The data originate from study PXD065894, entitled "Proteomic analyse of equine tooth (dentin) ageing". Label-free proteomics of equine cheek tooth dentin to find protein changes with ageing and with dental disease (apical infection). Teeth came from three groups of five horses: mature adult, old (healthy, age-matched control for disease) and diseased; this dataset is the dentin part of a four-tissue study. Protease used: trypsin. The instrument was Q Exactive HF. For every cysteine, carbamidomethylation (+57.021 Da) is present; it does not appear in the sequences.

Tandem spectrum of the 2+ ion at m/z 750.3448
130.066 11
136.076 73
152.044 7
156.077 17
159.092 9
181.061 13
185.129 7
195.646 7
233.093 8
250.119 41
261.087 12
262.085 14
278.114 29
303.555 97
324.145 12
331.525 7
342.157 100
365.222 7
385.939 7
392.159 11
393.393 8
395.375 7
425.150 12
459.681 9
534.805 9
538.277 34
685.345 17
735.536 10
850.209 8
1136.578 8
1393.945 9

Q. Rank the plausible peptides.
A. NYNM[Oxidation]YIFPVHW - 99%

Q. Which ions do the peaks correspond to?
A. 342.157 is y2, 538.277 is y4, 685.345 is y5, 278.114 is b2, 392.159 is b3, 324.145 is y2-H2O, 261.087 is b2-NH3, 250.119 is a2, 262.085 is internal NM[Oxidation], 425.150 is internal YNM[Oxidation], 136.076 is immonium Y, 159.092 is immonium W

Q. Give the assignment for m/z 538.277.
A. At m/z 538.277 the ion is y4, which denotes the last 4 residues (PVHW), charge 1+.

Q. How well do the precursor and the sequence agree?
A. Error in ppm: +3.1 (calculated m/z 750.3425).